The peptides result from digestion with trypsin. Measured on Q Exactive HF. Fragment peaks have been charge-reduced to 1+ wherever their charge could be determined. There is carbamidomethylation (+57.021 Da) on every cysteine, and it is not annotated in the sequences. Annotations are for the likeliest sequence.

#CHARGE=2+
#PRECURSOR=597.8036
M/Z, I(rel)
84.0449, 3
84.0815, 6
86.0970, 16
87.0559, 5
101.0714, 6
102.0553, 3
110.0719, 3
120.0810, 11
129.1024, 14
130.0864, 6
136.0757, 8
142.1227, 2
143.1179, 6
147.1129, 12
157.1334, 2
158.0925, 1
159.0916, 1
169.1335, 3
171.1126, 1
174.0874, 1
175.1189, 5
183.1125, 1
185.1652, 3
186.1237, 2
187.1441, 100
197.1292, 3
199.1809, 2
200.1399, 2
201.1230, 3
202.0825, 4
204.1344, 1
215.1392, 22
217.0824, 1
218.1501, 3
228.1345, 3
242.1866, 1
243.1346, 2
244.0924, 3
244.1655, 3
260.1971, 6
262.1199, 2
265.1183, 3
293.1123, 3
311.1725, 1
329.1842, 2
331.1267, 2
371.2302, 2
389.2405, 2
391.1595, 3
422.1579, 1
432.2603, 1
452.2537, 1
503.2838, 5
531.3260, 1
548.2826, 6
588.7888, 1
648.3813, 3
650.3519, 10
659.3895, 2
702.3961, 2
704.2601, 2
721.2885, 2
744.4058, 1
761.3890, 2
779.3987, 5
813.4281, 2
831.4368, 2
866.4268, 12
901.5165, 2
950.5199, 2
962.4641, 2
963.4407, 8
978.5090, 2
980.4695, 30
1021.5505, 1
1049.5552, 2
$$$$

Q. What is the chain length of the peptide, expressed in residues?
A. 10 amino acid residues.

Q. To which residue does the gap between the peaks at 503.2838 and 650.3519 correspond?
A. Delta = 147.0681; match: phenylalanine (F) (residue mass 147.0684).

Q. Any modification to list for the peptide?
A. The answer is no.

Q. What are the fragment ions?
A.
147.1129,y1 +K
260.1971,y2 +L
389.2405,y3 +E
503.2838,y4 +N
650.3519,y5 +F
779.3987,y6 +E
866.4268,y7 +S
980.4695,y8 +N
215.1392,b2 +TL
329.1842,b3 +N
129.1024,y1-H2O
130.0864,y1-NH3
242.1866,y2-H2O
371.2302,y3-H2O
761.3890,y6-H2O
962.4641,y8-H2O
963.4407,y8-NH3
197.1292,b2-H2O
311.1725,b3-H2O
187.1441,a2
174.0874,int. NS-CO
200.1399,int. LN-CO
202.0825,int. NS
217.0824,int. SE
228.1345,int. LN
243.1346,int. EL
244.0924,int. NE
262.1199,int. FN
331.1267,int. NSE
391.1595,int. EFN
84.0449,E-H2O immonium
84.0815,K-NH3 immonium
86.0970,L/I immonium
87.0559,N immonium
102.0553,E immonium
120.0810,F immonium

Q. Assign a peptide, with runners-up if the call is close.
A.
- TLNSEFNELK (0.99)

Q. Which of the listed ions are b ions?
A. b2 and b3.

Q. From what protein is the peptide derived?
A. Eukaryotic translation initiation factor 2 subunit gamma (BJF96_g4736, A0A2J8CYL5), residues 361 to 370.

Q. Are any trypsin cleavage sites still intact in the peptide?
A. No.

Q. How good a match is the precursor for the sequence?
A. We calculate m/z 597.8037, so the error is -0.1 ppm.